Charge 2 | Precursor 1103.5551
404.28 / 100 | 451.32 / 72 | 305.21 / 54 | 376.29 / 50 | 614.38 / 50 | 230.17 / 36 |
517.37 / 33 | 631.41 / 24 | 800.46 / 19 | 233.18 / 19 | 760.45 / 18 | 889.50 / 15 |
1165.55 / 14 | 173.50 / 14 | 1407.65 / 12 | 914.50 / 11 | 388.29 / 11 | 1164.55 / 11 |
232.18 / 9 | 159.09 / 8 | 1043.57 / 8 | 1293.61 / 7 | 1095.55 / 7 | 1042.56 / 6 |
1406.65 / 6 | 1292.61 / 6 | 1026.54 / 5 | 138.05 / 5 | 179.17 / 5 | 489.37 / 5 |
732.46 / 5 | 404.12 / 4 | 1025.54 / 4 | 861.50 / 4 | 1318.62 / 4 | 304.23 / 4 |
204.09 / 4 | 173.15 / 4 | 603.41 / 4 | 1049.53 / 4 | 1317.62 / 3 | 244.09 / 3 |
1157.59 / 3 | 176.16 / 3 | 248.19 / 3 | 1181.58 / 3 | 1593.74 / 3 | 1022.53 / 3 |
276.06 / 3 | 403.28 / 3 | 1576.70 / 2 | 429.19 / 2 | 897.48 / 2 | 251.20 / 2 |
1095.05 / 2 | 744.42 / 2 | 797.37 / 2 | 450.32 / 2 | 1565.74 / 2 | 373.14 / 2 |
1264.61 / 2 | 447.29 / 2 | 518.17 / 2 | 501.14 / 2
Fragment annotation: 451.32 y1 | 614.38 y2 | 800.46 y3 | 914.50 y4 | 1042.56 y5 | 1157.59 y6 | 1317.62 y7 | 404.28 b1 | 517.37 b2 | 631.41 b3 | 760.45 b4 | 889.50 b5 | 1049.53 b6 | 1164.55 b7 | 1292.61 b8 | 1406.65 b9 | 897.48 y4-NH3 | 1025.54 y5-NH3 | 376.29 a1 | 489.37 a2 | 603.41 a3 | 732.46 a4 | 861.50 a5 | 1264.61 a8 | 1095.05 parent-NH3^2+ | 244.09 NE internal | 276.06 C(+57.02)D internal | 373.14 NEE internal | 404.12 C(+57.02)DQ internal | 429.19 QNW internal | 518.17 C(+57.02)DQN internal | 159.09 Imm-W | 305.21 tag ion | 1026.54 y5-NH3 isotope | 1043.57 y5 isotope | 1165.55 b7 isotope | 1293.61 b8 isotope | 1318.62 y7 isotope
Candidate: (+304.21)-VLNEEC(+57.02)DQNWYK(+304.21) (confidence 0.99)
Modifications: a TMTpro tag on the N-terminus, carbamidomethylation on C6 and a TMTpro tag on K12
Theoretical neutral mass: 2205.1021 Da
Precursor error: -2.9 ppm
Share of listed intensity explained: 78%
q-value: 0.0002
Precursor neutral mass: 2205.096 Da
Stretches of unproven order: none

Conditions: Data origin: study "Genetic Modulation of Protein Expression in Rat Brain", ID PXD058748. The sample comes from Rattus norvegicus. The sample: material: whole brain. Digestion protease: trypsin. Peptides were fragmented with HCD and the spectra were recorded on Orbitrap Fusion.